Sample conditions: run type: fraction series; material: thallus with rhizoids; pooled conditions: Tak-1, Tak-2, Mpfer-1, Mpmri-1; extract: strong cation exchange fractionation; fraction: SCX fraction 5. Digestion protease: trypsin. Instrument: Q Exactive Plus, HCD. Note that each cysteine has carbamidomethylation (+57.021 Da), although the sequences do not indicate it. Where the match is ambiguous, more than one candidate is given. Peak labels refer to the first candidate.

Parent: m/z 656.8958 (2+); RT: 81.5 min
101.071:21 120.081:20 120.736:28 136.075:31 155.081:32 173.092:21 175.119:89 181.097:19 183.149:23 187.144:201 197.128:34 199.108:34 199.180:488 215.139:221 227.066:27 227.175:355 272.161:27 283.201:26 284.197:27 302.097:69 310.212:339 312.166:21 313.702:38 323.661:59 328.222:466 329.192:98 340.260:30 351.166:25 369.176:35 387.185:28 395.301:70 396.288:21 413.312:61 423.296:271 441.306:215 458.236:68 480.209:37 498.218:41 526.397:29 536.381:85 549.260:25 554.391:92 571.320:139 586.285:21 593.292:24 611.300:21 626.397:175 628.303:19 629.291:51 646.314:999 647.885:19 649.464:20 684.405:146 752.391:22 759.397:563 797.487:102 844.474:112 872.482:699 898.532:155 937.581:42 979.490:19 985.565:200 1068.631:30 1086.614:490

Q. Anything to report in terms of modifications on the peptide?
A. No, none to report.

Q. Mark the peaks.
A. 175.119 is y_1, 549.260 is y_5, 646.314 is y_6, 323.661 is y_6²⁺, 759.397 is y_7, 872.482 is y_8, 985.565 is y_9, 1086.614 is y_10, 227.175 is b_2, 328.222 is b_3, 441.306 is b_4, 554.391 is b_5, 628.303 is y_6-H2O, 629.291 is y_6-NH3, 310.212 is b_3-H2O, 423.296 is b_4-H2O, 536.381 is b_5-H2O, 649.464 is b_6-H2O, 199.180 is a_2, 413.312 is a_4, 526.397 is a_5, 647.885 is precursor-H2O²⁺, 187.144 is internal-IT-CO, 197.128 is internal-IT-H2O, 215.139 is internal-IT, 340.260 is internal-III

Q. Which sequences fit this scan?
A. LITIIIPSTGER
Confidence: almost certain
Alternative assignments: none

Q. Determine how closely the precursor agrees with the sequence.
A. With a calculated m/z of 656.8954, the error comes to +0.6 ppm.